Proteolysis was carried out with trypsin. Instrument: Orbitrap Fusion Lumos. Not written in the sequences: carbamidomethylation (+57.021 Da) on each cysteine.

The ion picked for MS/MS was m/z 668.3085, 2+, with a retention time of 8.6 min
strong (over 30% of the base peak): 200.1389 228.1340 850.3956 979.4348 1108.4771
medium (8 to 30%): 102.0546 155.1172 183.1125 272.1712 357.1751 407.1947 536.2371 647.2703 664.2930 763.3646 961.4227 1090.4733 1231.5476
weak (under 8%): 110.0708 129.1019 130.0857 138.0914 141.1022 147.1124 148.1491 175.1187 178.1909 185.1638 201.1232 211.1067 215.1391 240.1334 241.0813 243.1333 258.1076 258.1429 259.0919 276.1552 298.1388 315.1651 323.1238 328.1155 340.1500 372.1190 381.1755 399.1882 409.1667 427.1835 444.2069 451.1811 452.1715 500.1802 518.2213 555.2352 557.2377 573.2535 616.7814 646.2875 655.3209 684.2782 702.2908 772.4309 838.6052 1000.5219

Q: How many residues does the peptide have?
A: Length: 11 residues.

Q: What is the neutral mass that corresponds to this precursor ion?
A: M = (m/z − 1.00728) × 2 = 1334.602 Da.

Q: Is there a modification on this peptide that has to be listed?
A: No, none.

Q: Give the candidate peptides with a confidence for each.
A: NLEESVQEMEK
Estimated probability: 99%

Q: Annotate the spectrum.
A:
| m/z | ion |
|---|---|
| 102.0546 | imm. E |
| 129.1019 | y1-H2O |
| 130.0857 | y1-NH3 |
| 147.1124 | y1 |
| 200.1389 | a2 |
| 211.1067 | b2-NH3 |
| 215.1391 | LE-CO internal |
| 228.1340 | b2 |
| 241.0813 | EE-H2O internal |
| 243.1333 | LE internal |
| 258.1076 | QE internal |
| 258.1429 | y2-H2O |
| 259.0919 | EE internal |
| 276.1552 | y2 |
| 315.1651 | SVQ internal |
| 340.1500 | b3-NH3 |
| 357.1751 | b3 |
| 407.1947 | y3 |
| 444.2069 | ESVQ internal |
| 518.2213 | y4-H2O |
| 536.2371 | y4 |
| 555.2352 | b5-H2O |
| 573.2535 | b5 |
| 646.2875 | y5-H2O |
| 647.2703 | y5-NH3 |
| 664.2930 | y5 |
| 763.3646 | y6 |
| 850.3956 | y7 |
| 961.4227 | y8-H2O |
| 979.4348 | y8 |
| 1090.4733 | y9-H2O |
| 1108.4771 | y9 |

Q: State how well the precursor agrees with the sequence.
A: The deviation from the calculated m/z of 668.3085 is 0.0 ppm.

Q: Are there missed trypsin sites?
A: It has none.